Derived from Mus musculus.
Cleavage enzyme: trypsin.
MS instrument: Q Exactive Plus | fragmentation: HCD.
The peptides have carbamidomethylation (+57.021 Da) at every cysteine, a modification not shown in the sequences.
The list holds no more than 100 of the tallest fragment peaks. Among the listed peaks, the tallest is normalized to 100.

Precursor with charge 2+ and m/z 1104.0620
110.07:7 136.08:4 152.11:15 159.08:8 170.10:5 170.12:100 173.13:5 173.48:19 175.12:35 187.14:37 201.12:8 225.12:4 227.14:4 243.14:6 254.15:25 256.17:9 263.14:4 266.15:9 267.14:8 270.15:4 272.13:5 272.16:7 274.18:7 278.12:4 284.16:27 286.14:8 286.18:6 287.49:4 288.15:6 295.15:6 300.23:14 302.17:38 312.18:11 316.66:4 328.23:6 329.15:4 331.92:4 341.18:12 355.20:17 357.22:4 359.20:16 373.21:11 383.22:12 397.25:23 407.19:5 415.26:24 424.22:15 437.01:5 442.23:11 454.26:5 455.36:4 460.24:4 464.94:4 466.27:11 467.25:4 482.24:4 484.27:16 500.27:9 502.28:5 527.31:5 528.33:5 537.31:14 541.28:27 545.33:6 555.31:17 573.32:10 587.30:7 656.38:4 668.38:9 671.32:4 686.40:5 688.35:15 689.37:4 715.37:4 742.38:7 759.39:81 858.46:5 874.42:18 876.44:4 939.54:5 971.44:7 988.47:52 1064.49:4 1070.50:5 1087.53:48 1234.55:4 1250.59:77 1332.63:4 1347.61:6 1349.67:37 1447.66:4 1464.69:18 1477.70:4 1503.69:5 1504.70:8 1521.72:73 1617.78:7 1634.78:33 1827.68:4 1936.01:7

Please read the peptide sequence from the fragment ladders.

Neutral mass 2206.109 Da (precursor m/z 1104.0620, 2+).

y ions read from the C-terminal end; the starting point is water plus a proton (19.018):
y1 175.12: +156.10 = R
y2 312.18: +137.06 = H
y3 383.22: +71.04 = A
y5 541.28: +158.06 = a gap, perhaps A + S, or G + T
y6 688.35: +147.07 = F
y7 759.39: +71.04 = A
y8 874.42: +115.03 = D
y9 988.47: +114.05 = N
y10 1087.53: +99.06 = V
y11 1250.59: +163.06 = Y
y12 1349.67: +99.08 = V
y13 1464.69: +115.02 = D
y14 1521.72: +57.03 = G
What remains between the final y ion and the whole peptide (MH+)? 685.40 = an unresolved gap

b series, read from the N-terminus, starting from a proton (1.007):
b2 159.08: +158.07 = a gap, perhaps A + S, or G + T
b3 272.16: +113.08 = L/I
b4 359.20: +87.04 = S
b ion 573.32: +214.12 = a gap, perhaps L/I + T
b ion 858.46: +285.14 = a gap, perhaps E + R, or V + W

From b 573.32, y 1521.72 and the neutral mass: 113.08 = L/I

Combined: [158.07]LS[214.12]LGDVYVNDAF[158.06]AHR. These steps give only the mass of each gap. Read L as L or I.

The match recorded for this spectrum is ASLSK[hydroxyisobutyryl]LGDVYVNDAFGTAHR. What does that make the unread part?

The gap of 158.07 is AS, calculated 158.069.
The gap of 214.12 is K[hydroxyisobutyryl], calculated 214.132.
The gap of 158.06 is GT, calculated 158.069.
Total: 2206.102 Da calculated, 2206.109 Da from the precursor.

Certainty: very likely
Fragment ions:
| m/z | ion |
|---|---|
| 175.12 | y1 |
| 312.18 | y2 |
| 383.22 | y3 |
| 541.28 | y5 |
| 688.35 | y6 |
| 759.39 | y7 |
| 874.42 | y8 |
| 988.47 | y9 |
| 1087.53 | y10 |
| 1250.59 | y11 |
| 1349.67 | y12 |
| 1464.69 | y13 |
| 1521.72 | y14 |
| 1634.78 | y15 |
| 159.08 | b2 |
| 272.16 | b3 |
| 359.20 | b4 |
| 573.32 | b5 |
| 858.46 | b8 |
| 295.15 | y2-NH3 |
| 671.32 | y6-NH3 |
| 971.44 | y9-NH3 |
| 1070.50 | y10-NH3 |
| 1332.63 | y12-NH3 |
| 1447.66 | y13-NH3 |
| 1503.69 | y14-H2O |
| 1504.70 | y14-NH3 |
| 1617.78 | y15-NH3 |
| 254.15 | b3-H2O |
| 341.18 | b4-H2O |
| 555.31 | b5-H2O |
| 545.33 | a5 |
| 173.13 | int. SL-CO |
| 201.12 | int. SL |
| 263.14 | int. VY |
| 270.15 | int. SLS-H2O |
| 272.13 | int. GDV |
| 274.18 | int. SK[hydroxyisobutyryl]-CO |
| 284.16 | int. SK[hydroxyisobutyryl]-H2O |
| 286.14 | int. LGD |
| 288.15 | int. SLS |
| 300.23 | int. K[hydroxyisobutyryl]L-CO |
| 302.17 | int. SK[hydroxyisobutyryl] |
| 328.23 | int. K[hydroxyisobutyryl]L |
| 329.15 | int. VND |
| 397.25 | int. LSK[hydroxyisobutyryl]-H2O |
| 415.26 | int. LSK[hydroxyisobutyryl] |
| 500.27 | int. K[hydroxyisobutyryl]LGD |
| 110.07 | imm H |
| 136.08 | imm Y |